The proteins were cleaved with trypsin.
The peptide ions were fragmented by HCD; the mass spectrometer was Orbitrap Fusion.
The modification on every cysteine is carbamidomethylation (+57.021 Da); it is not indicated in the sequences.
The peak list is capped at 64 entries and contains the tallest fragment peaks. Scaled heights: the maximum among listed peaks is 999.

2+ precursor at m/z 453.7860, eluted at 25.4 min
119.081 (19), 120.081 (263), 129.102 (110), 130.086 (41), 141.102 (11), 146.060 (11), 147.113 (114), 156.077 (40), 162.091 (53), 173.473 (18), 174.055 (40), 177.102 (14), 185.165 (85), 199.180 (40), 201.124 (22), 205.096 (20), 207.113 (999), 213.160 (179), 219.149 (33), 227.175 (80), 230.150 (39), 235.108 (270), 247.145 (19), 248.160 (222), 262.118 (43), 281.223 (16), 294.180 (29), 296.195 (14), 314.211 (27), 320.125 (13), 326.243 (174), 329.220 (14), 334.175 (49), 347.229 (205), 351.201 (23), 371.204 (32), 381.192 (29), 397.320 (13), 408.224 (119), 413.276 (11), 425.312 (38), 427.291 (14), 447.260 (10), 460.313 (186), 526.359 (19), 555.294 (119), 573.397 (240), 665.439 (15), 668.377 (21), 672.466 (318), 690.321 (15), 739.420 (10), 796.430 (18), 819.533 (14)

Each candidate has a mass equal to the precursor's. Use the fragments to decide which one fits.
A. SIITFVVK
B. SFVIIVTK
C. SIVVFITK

The answer is B. Matching the b and y ions to the spectrum gives 4 for A, 10 for B and 4 for C.

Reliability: confident
Fragment matches:
y1 147.113
y2 248.160
y3 347.229
y4 460.313
y5 573.397
y6 672.466
y7 819.533
b2 235.108
b3 334.175
b4 447.260
y1-H2O 129.102
y1-NH3 130.086
y2-H2O 230.150
y3-H2O 329.220
a2 207.113
internal VI-CO 185.165
internal II-CO 199.180
internal VT 201.124
internal VI 213.160
internal FV-CO 219.149
internal II 227.175
internal FV 247.145
internal VII 326.243
internal VIIV 425.312
internal IIVT 427.291
imm(F) 120.081